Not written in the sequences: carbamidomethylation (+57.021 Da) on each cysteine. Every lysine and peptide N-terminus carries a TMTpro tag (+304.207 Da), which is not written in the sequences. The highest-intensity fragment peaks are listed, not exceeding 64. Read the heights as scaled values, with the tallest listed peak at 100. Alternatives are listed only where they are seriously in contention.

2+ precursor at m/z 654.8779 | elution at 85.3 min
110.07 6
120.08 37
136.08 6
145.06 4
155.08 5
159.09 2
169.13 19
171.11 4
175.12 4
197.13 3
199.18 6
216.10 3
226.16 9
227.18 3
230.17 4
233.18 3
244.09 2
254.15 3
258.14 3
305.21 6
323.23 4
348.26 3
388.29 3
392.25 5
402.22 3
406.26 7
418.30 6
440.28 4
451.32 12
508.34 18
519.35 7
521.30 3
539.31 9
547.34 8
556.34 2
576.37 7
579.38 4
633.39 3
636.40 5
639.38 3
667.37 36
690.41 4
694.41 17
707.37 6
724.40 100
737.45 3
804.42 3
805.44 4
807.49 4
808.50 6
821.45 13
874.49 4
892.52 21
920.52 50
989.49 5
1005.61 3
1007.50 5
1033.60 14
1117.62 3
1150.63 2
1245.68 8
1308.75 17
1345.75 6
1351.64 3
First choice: SFQGPVLIGS
Posterior probability: 99%
PTMs: only the fixed ones | Precursor mass error: +0.2 ppm | Intensity explained: 64% | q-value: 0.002 | Precursor neutral mass: 1307.741 Da | Specificity: one end was not made by the enzyme | Residues the ladder does not order: I8-S10
Fragment matches:
immonium F	120.08
y2-H2O	145.06
internal GP	155.08
internal PV-CO	169.13
internal IG	171.11
internal PV	197.13
internal LI-CO	199.18
internal LI	227.18
internal GPV	254.15
y3-H2O	258.14
intact tag	305.21
b1	392.25
b2-H2O	521.30
b2	539.31
a3	639.38
b3	667.37
b4-NH3	707.37
b4	724.40
b5-NH3	804.42
b5	821.45
a6	892.52
b6	920.52
a7	1005.61
b7	1033.60
precursor	1308.75

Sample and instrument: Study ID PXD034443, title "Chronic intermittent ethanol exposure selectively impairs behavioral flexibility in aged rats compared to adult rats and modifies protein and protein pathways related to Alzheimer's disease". Species: Rattus norvegicus. Sample conditions: material: hippocampus; time: aged (70 weeks old at start); tmt mix: ethanol gavage and water gavage rats; fraction: 8. Enzyme used for proteolysis: trypsin. The data come from Q Exactive HF.